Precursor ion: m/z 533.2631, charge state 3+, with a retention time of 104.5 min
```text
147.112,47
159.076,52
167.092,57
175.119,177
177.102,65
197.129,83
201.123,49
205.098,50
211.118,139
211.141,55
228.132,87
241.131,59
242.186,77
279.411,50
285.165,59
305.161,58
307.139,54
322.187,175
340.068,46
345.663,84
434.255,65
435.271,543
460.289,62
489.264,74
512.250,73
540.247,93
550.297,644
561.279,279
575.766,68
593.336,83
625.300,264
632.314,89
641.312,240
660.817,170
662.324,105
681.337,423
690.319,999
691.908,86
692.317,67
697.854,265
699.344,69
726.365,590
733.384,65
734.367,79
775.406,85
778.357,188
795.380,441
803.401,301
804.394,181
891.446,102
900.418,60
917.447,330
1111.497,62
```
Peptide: [Carbamidomethyl]-ARFEELNMDLFR
Conf.: 0.35
Other contenders: ARFE[Carbamidomethyl]ELNMDLFR (confidence 0.30); something else (confidence 0.35)
The peaks do not settle the modification site.
Observed mass: 1596.767 Da
Marked peaks (first sequence):
| m/z | ion |
|---|---|
| 690.319 | b5 |
| 550.297 | y4 |
| 435.271 | y3 |
| 795.380 | y6 |
| 681.337 | y5 |
| 917.447 | b7 |
| 803.401 | b6 |
| 561.279 | b4 |
| 778.357 | y6-NH3 |
| 175.119 | y1 |
| 322.187 | y2 |
| 662.324 | a5 |
| 228.132 | LN internal |
| 775.406 | a6 |
| 345.663 | b5++ |
| 900.418 | b7-NH3 |
| 285.165 | b2 |
| 305.161 | y2-NH3 |

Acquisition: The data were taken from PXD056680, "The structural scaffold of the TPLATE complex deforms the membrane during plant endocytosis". The sample was sourced from Arabidopsis thaliana. Purified TPLATE complex crosslinked with DSSO in solution, reduced, alkylated, Trypsin/LysC digested; nanoLC on 50 cm μPAC C18 column, Orbitrap Fusion Lumos data-dependent acquisition with stepped HCD. Proteolysis was carried out with trypsin.